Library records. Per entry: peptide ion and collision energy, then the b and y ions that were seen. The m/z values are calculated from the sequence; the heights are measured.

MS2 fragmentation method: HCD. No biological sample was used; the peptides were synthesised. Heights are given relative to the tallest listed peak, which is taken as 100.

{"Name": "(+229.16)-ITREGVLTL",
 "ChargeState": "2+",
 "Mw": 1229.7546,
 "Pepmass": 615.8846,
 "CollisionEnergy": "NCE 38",
 "ions": [[233.150,100,"y2"],[550.337,82,"b8 2+"],[499.813,75,"b7 2+"],[443.271,50,"b6 2+"],[888.515,33,"y8"],[343.254,29,"b1"],[365.226,24,"b4 2+"],[393.737,23,"b5 2+"],[132.102,21,"y1"],[885.536,21,"b6"],[998.620,18,"b7"],[444.302,10,"b2"],[787.467,8,"y7"],[394.237,7,"y7 2+"],[786.467,7,"b5"],[600.403,6,"b3"],[346.234,4,"y3"],[1099.667,4,"b8"],[729.446,3,"b4"]]}

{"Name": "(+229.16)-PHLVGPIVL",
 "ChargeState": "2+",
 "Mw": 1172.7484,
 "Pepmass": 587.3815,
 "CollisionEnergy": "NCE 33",
 "ions": [[472.300,100,"b7 2+"],[367.232,65,"b5 2+"],[415.758,56,"b6 2+"],[676.434,44,"b4"],[733.456,40,"b5"],[464.282,27,"b2"],[577.366,25,"b3"],[943.593,19,"b7"],[231.170,18,"y2"],[521.834,16,"b8 2+"],[338.721,6,"b4 2+"],[498.329,4,"y5"],[132.102,3,"y1"],[441.307,3,"y4"],[830.509,2,"b6"],[1042.661,2,"b8"],[344.254,1,"y3"]]}

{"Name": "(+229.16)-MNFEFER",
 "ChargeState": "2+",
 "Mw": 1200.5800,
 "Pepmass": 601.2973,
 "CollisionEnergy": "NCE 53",
 "ions": [[175.119,100,"y1"],[475.254,96,"b2"],[361.211,52,"b1"],[622.322,20,"b3"],[451.230,12,"y3"],[751.365,10,"b4"],[304.162,8,"y2"],[580.273,3,"y4"],[727.341,1,"y5"]]}

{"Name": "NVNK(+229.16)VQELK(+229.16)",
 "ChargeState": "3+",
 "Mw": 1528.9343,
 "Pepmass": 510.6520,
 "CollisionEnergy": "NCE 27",
 "ions": [[376.276,100,"y1"],[618.402,97,"y3"],[658.919,88,"y7 2+"],[489.360,84,"y2"],[746.461,75,"y4"],[343.213,71,"b4 2+"],[214.119,48,"b2"],[392.748,29,"b5 2+"],[601.897,29,"y6 2+"],[784.488,23,"b5"],[845.529,21,"y5"]]}

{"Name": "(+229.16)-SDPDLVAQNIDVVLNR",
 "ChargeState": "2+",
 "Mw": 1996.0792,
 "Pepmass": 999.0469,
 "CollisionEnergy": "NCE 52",
 "ions": [[432.229,100,"b2"],[644.309,90,"b4"],[175.119,37,"y1"],[317.202,31,"b1"],[757.393,29,"b5"],[600.383,16,"y5"],[289.162,8,"y2"],[856.461,8,"b6"],[402.246,5,"y3"],[501.314,4,"y4"],[529.282,3,"b3"],[927.498,3,"b7"],[715.410,1,"y6"]]}

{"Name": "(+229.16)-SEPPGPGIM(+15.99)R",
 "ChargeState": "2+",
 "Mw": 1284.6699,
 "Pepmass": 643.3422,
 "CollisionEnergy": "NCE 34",
 "ions": [[446.245,100,"b2"],[840.440,29,"y8"],[175.119,14,"y1"],[317.202,14,"b1"],[697.372,14,"b5"]]}

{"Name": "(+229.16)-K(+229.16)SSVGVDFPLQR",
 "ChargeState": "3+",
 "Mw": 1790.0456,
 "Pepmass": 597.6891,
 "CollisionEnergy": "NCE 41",
 "ions": [[566.342,100,"b7 2+"],[660.383,62,"y5"],[175.119,32,"y1"],[459.295,21,"b5 2+"],[381.250,18,"b3 2+"],[639.877,18,"b8 2+"],[513.314,15,"y4"],[508.829,9,"b6 2+"],[430.784,8,"b4 2+"],[931.500,8,"y8"],[337.734,6,"b2 2+"],[775.410,6,"y6"],[1131.677,5,"b7"],[294.218,4,"b1 2+"],[303.178,4,"y2"],[1204.632,4,"y11"],[416.262,3,"y3"],[587.428,3,"b1"],[688.403,3,"b9 2+"],[761.492,3,"b3"],[917.582,3,"b5"],[1030.568,3,"y9"],[1117.600,3,"y10"],[674.460,2,"b2"],[808.974,2,"b11 2+"],[860.561,2,"b4"],[874.478,2,"y7"],[1278.746,1,"b8"]]}

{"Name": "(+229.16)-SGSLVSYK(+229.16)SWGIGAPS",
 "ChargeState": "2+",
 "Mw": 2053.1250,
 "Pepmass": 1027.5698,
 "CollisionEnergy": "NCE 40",
 "ions": [[574.340,100,"b4"],[203.103,94,"y2"],[461.256,89,"b3"],[805.951,89,"b11 2+"],[673.408,75,"b5"],[684.400,50,"b9 2+"],[640.884,48,"b8 2+"],[760.440,48,"b6"],[891.004,38,"b13 2+"],[317.202,35,"b1"],[777.440,27,"b10 2+"],[374.224,23,"b2"],[862.493,15,"b12 2+"],[923.504,14,"b7"],[926.522,6,"b14 2+"],[797.446,5,"y13 2+"],[1280.761,5,"b8"],[274.140,4,"y3"],[1367.793,4,"b9"],[1381.731,4,"y11"],[1131.636,3,"y9"],[1294.699,3,"y10"],[444.245,2,"y5"]]}

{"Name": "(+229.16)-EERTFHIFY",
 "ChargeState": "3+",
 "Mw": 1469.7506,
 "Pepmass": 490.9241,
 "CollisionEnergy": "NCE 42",
 "ions": [[515.269,100,"b6 2+"],[359.213,53,"b1"],[446.740,43,"b5 2+"],[892.473,33,"b5"],[182.081,31,"y1"],[373.206,29,"b4 2+"],[322.682,22,"b3 2+"],[329.150,16,"y2"],[488.255,15,"b2"],[644.357,10,"b3"],[1029.531,7,"b6"],[492.259,6,"y7 2+"],[745.404,5,"b4"],[571.811,4,"b7 2+"],[827.409,4,"y6"]]}